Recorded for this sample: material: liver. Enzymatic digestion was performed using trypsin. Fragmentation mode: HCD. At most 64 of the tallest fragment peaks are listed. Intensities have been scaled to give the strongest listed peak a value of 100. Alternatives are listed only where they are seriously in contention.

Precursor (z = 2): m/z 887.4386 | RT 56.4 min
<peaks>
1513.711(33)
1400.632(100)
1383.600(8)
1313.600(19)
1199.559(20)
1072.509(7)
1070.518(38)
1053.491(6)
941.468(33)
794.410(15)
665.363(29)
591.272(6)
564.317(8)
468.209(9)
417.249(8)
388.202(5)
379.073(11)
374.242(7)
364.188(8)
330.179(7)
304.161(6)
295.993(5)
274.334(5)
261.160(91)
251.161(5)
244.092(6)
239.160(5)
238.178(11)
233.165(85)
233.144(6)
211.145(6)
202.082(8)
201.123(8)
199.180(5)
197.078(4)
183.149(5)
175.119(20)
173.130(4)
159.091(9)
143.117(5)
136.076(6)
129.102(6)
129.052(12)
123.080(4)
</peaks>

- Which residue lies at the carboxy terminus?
  Arginine, i.e. R.

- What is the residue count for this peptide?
  The peptide has 14 residues.

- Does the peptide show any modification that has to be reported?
  No, there is none to report.

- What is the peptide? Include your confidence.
  FLISNEEFETFLER
Certainty: confident
Not ruled out: -

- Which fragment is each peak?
  int(IS-CO) (173.130), y1 (175.119), int(IS) (201.123), int(SN) (202.082), a2 (233.165), int(NE) (244.092), b2 (261.160), y2 (304.161), b3 (374.242), y3 (417.249), y4 (564.317), y9-H2O(2+) (591.272), y5 (665.363), y6 (794.410), y7 (941.468), y8-NH3 (1053.491), y8 (1070.518), y9 (1199.559), y10 (1313.600), y11-NH3 (1383.600), y11 (1400.632), y12 (1513.711)

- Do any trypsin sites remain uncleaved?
  The peptide contains none.

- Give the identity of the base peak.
  The ion y11 gives the peak at m/z 1400.632; it corresponds to the last 11 residues (SNEEFETFLER), charge 1+.

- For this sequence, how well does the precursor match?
  The m/z calculates to 887.4383, so the error is +0.3 ppm.